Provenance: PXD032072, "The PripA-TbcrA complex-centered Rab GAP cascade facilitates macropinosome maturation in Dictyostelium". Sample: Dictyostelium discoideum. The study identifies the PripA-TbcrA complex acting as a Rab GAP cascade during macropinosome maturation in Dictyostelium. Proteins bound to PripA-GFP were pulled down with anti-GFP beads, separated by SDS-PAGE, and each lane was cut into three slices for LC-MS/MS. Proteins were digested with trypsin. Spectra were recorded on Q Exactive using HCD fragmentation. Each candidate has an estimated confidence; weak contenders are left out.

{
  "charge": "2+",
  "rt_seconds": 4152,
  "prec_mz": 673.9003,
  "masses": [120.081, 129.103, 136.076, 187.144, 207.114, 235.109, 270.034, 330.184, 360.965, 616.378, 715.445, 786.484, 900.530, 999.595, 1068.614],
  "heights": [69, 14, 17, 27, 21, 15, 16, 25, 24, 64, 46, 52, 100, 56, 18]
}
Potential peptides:
#1 FSIVNAVGSLIAR: 0.99
Modifications: none
Formula: C61H103N17O17
Calculated mass: 1345.7718 Da
Error: +10.6 ppm
Taxon: Dictyostelium discoideum
Order not fixed by the main ion series: F1-S2, G8-R13
Peak identities: 120.08 [immonium F], 207.11 [a2], 235.11 [b2], 330.18 [b3-H2O], 616.38 [y6], 715.45 [y7], 786.48 [y8], 900.53 [y9], 999.60 [y10]